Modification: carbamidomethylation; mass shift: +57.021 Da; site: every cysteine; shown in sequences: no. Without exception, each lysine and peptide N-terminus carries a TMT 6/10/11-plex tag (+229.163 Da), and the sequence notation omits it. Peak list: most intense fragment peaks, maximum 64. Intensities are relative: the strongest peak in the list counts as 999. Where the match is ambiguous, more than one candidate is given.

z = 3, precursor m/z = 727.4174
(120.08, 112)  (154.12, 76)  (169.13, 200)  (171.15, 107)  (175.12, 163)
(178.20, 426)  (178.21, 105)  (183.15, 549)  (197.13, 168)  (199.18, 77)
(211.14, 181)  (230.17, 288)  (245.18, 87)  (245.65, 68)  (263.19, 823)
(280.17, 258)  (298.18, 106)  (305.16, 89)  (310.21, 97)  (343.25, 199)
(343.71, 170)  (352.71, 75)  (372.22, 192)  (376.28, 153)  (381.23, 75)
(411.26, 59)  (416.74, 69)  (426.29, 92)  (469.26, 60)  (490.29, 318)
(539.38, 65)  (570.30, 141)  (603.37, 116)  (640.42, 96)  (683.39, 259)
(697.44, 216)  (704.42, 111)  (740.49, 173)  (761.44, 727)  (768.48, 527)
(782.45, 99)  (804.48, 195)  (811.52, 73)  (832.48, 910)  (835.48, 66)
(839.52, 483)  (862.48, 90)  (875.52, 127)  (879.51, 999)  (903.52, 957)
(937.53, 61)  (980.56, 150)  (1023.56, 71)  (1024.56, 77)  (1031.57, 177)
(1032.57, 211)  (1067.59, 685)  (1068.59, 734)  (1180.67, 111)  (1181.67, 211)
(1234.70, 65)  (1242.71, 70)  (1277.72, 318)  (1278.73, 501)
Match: LM[Oxidation]ITGAAPISTPVLTFFR
Confidence: 0.99
PTMs: oxidation on M2
Elemental formula: C99[13C]4H167N22[15N]O26S
Precursor error: +1.2 ppm
Explained intensity: 72%
Protein: Long-chain-fatty-acid--CoA ligase 5 (Acsl5, Q8JZR0)
Species: Mus musculus
Order not fixed by the main ion series: none
Identified fragments:
* 120.08 = immonium F
* 169.13 = int. PV-CO
* 175.12 = y1
* 183.15 = int. PI-CO
* 197.13 = int. PV
* 211.14 = int. PI
* 230.17 = cleaved tag
* 280.17 = int. PIS-H2O
* 298.18 = int. PIS
* 305.16 = y2-NH3
* 310.21 = int. PVL
* 343.25 = b1
* 411.26 = int. TPVL
* 426.29 = b2-CH4SO
* 469.26 = y3
* 490.29 = b2
* 539.38 = b3-CH4SO
* 570.30 = y4
* 603.37 = b3
* 640.42 = b4-CH4SO
* 683.39 = y5
* 697.44 = b5-CH4SO
* 704.42 = b4
* 761.44 = b5
* 768.48 = b6-CH4SO
* 782.45 = y6
* 804.48 = a6
* 832.48 = b6
* 839.52 = b7-CH4SO
* 862.48 = y7-NH3
* 875.52 = a7
* 879.51 = y7
* 903.52 = b7
* 980.56 = y8
* 1067.59 = y9
* 1068.59 = y9 M+1
* 1180.67 = y10
* 1277.72 = y11

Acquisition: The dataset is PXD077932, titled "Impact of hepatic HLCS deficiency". The origin of the sample is Mus musculus. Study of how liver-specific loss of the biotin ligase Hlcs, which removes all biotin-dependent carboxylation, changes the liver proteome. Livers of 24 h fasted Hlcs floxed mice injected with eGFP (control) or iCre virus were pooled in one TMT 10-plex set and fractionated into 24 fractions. Conditions of this sample: run type: fraction series; material: liver; genotype: Hlcs floxed; time: 24 h fasted; tmt mix: eGFP-injected control and iCre-injected Hlcs liver knockout; fraction: 24. Digestion enzyme: trypsin. Fragmentation was carried out by HCD, with Orbitrap Fusion Lumos as the instrument.